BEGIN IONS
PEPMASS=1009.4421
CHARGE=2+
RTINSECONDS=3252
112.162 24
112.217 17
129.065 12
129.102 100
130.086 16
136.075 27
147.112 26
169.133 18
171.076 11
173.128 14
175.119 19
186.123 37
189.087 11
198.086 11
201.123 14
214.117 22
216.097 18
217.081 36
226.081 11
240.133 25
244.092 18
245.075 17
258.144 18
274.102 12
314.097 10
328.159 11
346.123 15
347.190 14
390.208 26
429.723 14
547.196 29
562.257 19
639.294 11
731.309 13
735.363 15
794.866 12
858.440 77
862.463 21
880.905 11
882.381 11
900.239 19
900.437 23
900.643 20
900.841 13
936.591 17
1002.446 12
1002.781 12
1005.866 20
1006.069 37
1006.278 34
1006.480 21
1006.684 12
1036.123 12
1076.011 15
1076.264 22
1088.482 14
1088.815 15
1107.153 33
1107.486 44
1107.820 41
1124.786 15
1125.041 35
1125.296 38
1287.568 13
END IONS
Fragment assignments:
ion	m/z
y1 +K	147.112
y3 +AE	347.190
y5 +YE	639.294
y7 +NE	882.381
y10 +EYL	1287.568
b2 +TD	217.081
b3 +E	346.123
b6 +EKQ	731.309
y1-H2O	129.102
y1-NH3	130.086
y2-H2O	258.144
a2	189.087
immonium Y	136.075
Top hit: TDEEKQEYLNEYEAEK 85% or none of these 15%
Modified residues: none; Molecular formula: C86H128N20O36; Monoisotopic mass: 2016.8800 Da; Precursor error: -5.1 ppm; Explained intensity: 22%; Bond coverage: 7 of 15; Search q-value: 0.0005; Species: Homo sapiens; Termini: one end was not made by the enzyme

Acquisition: The sample analysed here came from Homo sapiens. Recorded for this sample: strain: Expi293F; material: purified recombinant PBAF complex bound to acetylated nucleosome; treatment: DSS cross-linking with ADP-BeF3. Digestion of the proteins employed trypsin. Run on Q Exactive, fragmented with HCD.